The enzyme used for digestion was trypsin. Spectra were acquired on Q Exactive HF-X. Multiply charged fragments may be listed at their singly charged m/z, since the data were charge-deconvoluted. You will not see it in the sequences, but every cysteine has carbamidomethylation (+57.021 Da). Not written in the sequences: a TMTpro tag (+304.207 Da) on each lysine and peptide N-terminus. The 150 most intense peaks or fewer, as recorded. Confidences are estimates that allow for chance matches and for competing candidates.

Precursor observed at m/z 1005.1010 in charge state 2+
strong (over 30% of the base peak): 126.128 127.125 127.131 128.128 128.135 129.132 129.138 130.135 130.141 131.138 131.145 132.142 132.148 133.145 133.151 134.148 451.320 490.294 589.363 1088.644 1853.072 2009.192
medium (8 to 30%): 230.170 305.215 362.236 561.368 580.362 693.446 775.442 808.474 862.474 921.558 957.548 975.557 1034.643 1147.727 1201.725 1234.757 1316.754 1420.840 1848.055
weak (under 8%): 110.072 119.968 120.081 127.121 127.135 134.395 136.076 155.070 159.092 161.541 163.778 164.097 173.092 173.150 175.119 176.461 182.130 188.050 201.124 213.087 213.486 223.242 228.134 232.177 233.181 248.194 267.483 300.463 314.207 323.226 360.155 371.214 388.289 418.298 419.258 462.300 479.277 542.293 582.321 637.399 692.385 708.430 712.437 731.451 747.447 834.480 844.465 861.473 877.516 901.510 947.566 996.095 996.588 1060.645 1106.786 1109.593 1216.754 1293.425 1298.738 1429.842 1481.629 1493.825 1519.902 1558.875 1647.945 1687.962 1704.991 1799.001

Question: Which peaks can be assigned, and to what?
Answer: 126.13 -> reporter ion; 127.12 -> reporter ion; 127.13 -> reporter ion; 127.13 -> reporter ion; 127.14 -> reporter ion; 128.13 -> reporter ion; 128.14 -> reporter ion; 129.13 -> reporter ion; 129.14 -> reporter ion; 130.14 -> reporter ion; 130.14 -> reporter ion; 131.14 -> reporter ion; 131.15 -> reporter ion; 132.14 -> reporter ion; 132.15 -> reporter ion; 133.15 -> reporter ion; 133.15 -> reporter ion; 134.15 -> reporter ion; 159.09 -> immonium W; 201.12 -> internal SL; 228.13 -> internal QV; 305.22 -> whole tag; 314.21 -> internal SLL; 362.24 -> b1; 451.32 -> y1; 462.30 -> a2; 490.29 -> b2; 561.37 -> a3; 580.36 -> y2; 589.36 -> b3; 693.45 -> y3; 747.45 -> a4; 775.44 -> b4; 808.47 -> y4; 834.48 -> a5; 844.47 -> b5-H2O; 862.47 -> b5; 921.56 -> y5; 947.57 -> a6; 957.55 -> b6-H2O; 975.56 -> b6; 996.10 -> precursor-H2O²⁺; 1034.64 -> y6; 1060.65 -> a7; 1088.64 -> b7; 1147.73 -> y7; 1201.73 -> b8; 1216.75 -> y8-H2O; 1234.76 -> y8; 1298.74 -> b9-H2O; 1316.75 -> b9; 1420.84 -> y9; 1429.84 -> b10; 1519.90 -> y10; 1558.88 -> b11; 2009.19 -> precursor

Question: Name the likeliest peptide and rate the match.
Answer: GQVWSLLLDIEK
Conf.: very strong, 99%
Other possibilities: none in contention